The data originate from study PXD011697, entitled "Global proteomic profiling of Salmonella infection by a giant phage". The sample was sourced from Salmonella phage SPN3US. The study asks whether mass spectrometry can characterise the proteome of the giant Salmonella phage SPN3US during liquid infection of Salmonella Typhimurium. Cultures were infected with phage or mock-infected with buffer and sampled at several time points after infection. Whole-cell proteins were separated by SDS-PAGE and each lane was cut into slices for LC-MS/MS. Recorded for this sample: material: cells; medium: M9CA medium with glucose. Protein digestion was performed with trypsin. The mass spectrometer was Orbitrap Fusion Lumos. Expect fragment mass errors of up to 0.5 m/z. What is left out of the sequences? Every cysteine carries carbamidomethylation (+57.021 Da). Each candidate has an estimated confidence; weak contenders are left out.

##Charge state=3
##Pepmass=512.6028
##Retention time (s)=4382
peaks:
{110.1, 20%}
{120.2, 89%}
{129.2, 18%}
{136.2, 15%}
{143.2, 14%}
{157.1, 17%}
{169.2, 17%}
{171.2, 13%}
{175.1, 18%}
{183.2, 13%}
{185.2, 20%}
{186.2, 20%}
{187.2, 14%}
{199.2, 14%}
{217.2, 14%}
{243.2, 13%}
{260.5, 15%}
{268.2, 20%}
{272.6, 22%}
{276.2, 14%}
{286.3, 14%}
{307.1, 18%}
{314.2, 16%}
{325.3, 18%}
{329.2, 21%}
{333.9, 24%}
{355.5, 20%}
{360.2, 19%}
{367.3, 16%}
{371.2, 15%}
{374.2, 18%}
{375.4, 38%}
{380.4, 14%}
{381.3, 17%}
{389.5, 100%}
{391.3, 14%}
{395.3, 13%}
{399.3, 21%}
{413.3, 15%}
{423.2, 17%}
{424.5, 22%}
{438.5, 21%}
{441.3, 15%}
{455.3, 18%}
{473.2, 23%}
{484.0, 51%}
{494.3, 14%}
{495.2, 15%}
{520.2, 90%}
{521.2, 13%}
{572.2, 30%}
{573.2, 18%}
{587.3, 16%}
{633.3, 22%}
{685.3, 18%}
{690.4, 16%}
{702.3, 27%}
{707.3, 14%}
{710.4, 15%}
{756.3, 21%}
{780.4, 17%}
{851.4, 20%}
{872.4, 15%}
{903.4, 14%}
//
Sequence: STHM(ox)VLAFLPFEK
Estimated probability: 99%
Alternative assignments: nothing close
Mods: oxidation on M4
Formula: C72H110N16O19S
Monoisotopic mass: 1534.7854 Da
Mass error: +0.8 ppm
Explained intensity: 33%
Bonds covered: 9 of 12
Residues the ladder does not order: T2-M4, E12-K13
Marked peaks: 110.1 imm(H); 120.2 imm(F); 276.2 y2; 423.2 y3; 473.2 b4; 484.0 y12+++; 520.2 y4; 521.2 y4 isotope; 572.2 b5; 633.3 y5; 685.3 b6; 756.3 b7; 780.4 y6; 851.4 y7; 903.4 b8